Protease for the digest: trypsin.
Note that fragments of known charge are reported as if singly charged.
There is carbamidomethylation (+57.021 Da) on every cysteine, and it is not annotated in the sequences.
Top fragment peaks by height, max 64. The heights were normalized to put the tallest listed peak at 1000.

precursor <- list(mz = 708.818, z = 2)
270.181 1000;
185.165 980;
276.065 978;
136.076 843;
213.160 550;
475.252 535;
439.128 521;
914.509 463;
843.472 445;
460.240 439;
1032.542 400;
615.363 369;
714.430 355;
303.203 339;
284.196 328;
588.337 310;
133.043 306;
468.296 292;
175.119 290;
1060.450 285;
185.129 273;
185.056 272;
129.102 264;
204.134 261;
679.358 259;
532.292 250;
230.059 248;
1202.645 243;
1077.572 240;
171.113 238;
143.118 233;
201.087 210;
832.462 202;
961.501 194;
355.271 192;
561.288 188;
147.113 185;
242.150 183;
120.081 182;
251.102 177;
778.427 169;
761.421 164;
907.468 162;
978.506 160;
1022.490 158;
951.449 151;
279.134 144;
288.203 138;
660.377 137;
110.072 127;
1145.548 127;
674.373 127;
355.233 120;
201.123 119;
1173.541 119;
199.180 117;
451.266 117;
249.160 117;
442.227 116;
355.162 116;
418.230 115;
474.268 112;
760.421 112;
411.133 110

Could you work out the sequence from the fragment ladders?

Precursor: m/z 708.818; charge: 2+; neutral mass: 1415.621 Da.

y series, read from the C-terminus, starting from water plus a proton (19.018):
y1 175.119: +156.101 = R
y2 288.203: +113.084 = L/I
y4 532.292: +244.089 = possibly D + E, or M(+15.99) + P
y5 679.358: +147.066 = F
y6 778.427: +99.069 = V
y7 907.468: +129.041 = E
y8 978.506: +71.038 = A
From the final y ion to the full peptide (MH+): 438.12 = an unassigned stretch

The b-ion series, read from the N-terminus, with a start of 1.007 (one proton):
b2 276.065: +275.058 = possibly C(+57.02) + D
b3 439.128: +163.063 = Y

These steps get as far as [275.058 Da]YAEVF[244.089 Da]LR, leaving the gaps open. Read L as L or I.

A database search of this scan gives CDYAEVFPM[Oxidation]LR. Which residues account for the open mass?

- C[Carbamidomethyl]D: calculated 275.058, observed 275.058
- PM[Oxidation]: calculated 244.088, observed 244.089
The peptide's calculated mass is 1415.621 Da.

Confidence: 0.99
Annotated peaks: 175.12: y(1); 288.20: y(2); 532.29: y(4); 679.36: y(5); 778.43: y(6); 907.47: y(7); 978.51: y(8); 276.07: b(2); 439.13: b(3); 468.30: y(4)-64; 615.36: y(5)-64; 714.43: y(6)-64; 843.47: y(7)-64; 914.51: y(8)-64; 1077.57: y(9)-64; 133.04: a(1); 411.13: a(3); 120.08: imm. F; 136.08: imm. Y